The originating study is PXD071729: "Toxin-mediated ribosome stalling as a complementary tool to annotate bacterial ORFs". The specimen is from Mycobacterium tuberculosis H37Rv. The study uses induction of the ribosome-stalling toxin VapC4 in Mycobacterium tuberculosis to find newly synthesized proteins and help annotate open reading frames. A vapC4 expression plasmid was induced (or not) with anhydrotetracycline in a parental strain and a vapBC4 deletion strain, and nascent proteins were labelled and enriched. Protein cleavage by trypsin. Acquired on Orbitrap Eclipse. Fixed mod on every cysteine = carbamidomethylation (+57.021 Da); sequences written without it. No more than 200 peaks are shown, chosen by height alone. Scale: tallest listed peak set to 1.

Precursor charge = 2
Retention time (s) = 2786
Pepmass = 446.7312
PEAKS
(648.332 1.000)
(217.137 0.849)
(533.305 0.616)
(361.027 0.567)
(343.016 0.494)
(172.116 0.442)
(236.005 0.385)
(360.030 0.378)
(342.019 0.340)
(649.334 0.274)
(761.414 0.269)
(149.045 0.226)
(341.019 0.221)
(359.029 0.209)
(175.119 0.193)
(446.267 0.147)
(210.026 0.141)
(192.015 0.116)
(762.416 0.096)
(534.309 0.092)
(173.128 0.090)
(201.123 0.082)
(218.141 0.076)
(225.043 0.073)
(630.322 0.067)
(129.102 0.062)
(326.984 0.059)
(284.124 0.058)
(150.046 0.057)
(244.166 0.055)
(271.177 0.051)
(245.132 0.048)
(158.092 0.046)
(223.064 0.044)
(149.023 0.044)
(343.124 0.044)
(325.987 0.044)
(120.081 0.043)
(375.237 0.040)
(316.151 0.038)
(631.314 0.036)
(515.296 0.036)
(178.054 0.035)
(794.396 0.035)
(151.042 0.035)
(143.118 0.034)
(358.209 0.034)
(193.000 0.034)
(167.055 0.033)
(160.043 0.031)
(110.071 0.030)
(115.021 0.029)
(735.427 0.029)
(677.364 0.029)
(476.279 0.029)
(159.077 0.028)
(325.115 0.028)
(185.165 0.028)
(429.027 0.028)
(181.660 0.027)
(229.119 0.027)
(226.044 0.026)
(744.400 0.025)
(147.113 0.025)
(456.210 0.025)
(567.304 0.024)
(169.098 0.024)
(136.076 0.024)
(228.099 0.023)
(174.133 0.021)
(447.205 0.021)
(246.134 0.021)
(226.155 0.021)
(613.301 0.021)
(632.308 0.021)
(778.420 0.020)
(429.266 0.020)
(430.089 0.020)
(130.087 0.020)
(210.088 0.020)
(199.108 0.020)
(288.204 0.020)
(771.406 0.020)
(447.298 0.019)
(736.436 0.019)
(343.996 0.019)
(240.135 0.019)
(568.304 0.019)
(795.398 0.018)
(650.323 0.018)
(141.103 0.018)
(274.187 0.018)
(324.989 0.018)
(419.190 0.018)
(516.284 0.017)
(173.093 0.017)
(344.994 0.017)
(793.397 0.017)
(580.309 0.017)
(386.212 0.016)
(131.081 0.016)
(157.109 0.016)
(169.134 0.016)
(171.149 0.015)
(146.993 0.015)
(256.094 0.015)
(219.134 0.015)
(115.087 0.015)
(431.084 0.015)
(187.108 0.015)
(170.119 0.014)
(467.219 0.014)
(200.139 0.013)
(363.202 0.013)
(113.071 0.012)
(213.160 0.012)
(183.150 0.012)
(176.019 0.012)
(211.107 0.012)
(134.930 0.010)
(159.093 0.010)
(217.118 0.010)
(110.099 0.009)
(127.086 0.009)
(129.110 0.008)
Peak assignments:
175.119: y1
288.204: y2
375.237: y3
476.279: y4
533.305: y5
648.332: y6
761.414: y7
245.132: b2
157.109: y1-H2O
158.092: y1-NH3
271.177: y2-NH3
358.209: y3-NH3
515.296: y5-H2O
516.284: y5-NH3
630.322: y6-H2O
217.137: a2
218.141: a2+i
534.309: y5+i
649.334: y6+i
762.416: y7+i
Peptide: MIDGTSLR
Reliability: firm
Other possibilities: none
Formula: C36H65N11O13S; Calculated monoisotopic mass: 891.4484 Da; Precursor error: -0.6 ppm; Matched intensity: 39%; Bonds covered: 7 of 7; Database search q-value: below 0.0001; Protein match: Serine/threonine-protein kinase PknD (pknD, P9WI79); Position in protein: 94-101; Species: Mycobacterium tuberculosis